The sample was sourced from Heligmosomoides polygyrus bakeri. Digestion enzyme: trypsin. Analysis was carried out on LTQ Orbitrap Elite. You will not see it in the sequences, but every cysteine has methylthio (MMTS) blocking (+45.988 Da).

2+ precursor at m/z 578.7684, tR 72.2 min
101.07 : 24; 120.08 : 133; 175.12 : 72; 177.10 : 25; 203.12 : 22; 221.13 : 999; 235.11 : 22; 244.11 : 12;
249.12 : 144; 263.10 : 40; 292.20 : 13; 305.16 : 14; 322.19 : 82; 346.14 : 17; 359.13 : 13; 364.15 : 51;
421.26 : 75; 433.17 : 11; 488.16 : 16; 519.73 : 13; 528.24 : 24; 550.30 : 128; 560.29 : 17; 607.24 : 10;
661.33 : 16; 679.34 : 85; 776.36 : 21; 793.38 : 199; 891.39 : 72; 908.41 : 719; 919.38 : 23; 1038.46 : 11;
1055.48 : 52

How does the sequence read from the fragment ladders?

The neutral mass calculated from the precursor m/z 578.7684 and charge 2+ is 1155.522 Da.

y series read C-terminus first; origin at water plus a proton (19.018):
y1 175.12: +156.10 = R
y2 322.19: +147.07 = F
y3 421.26: +99.07 = V
y4 550.30: +129.04 = E
y5 679.34: +129.04 = E
y6 793.38: +114.04 = N
y7 908.41: +115.03 = D
y8 1055.48: +147.07 = F
Final y -> MH+: 101.05 = T

b ladder, read from the N-terminal end, beginning with a proton (1.007):
b2 249.12: +248.11 = possibly F + T
b3 364.15: +115.03 = D
b5 607.24: +243.09 = possibly D + Q, or E + N, or G + W

The peptide in the match is TFDNEEVFR, at 1155.520 Da by calculation.

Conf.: high
Fragment assignments: imm F at 120.08; y1 at 175.12; a2 at 221.13; int FD-CO at 235.11; b2 at 249.12; int FD at 263.10; y2-NH3 at 305.16; y2 at 322.19; b3-H2O at 346.14; b3 at 364.15; y3 at 421.26; int DNEE at 488.16; y8-NH3^2+ at 519.73; y8^2+ at 528.24; y4 at 550.30; b5 at 607.24; y5-H2O at 661.33; y5 at 679.34; y6-NH3 at 776.36; y6 at 793.38; y7-NH3 at 891.39; y7 at 908.41; y8-NH3 at 1038.46; y8 at 1055.48